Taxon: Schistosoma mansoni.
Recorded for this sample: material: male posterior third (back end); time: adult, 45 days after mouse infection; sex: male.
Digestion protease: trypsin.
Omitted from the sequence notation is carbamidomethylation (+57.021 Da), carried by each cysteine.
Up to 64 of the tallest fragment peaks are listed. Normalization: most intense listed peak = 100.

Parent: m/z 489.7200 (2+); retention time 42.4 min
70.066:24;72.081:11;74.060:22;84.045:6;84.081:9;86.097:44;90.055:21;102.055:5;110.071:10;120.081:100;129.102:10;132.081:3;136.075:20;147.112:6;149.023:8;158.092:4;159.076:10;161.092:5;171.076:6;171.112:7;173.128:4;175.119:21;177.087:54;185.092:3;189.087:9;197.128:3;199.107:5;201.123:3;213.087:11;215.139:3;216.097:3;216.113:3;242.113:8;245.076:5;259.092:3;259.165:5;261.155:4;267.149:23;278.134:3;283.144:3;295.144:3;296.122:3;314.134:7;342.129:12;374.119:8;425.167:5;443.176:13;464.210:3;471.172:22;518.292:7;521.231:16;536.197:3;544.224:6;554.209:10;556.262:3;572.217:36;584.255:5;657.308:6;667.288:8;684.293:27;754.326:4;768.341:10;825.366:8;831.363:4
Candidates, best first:
#1 FFYGSSDR (near certain, 99%)
Molecular formula: C45H59N11O14
Calculated mass: 977.4243 Da
Precursor neutral mass: 977.425 Da
Residues whose order the peaks leave open: S5-D7
Fragment matches: {"120.081": "imm. F", "684.293": "y6", "267.149": "a2", "175.119": "y1", "136.075": "imm. Y", "521.231": "y5", "584.255": "b5-H2O", "831.363": "y7", "158.092": "y1-NH3", "295.144": "b2", "464.210": "y4"}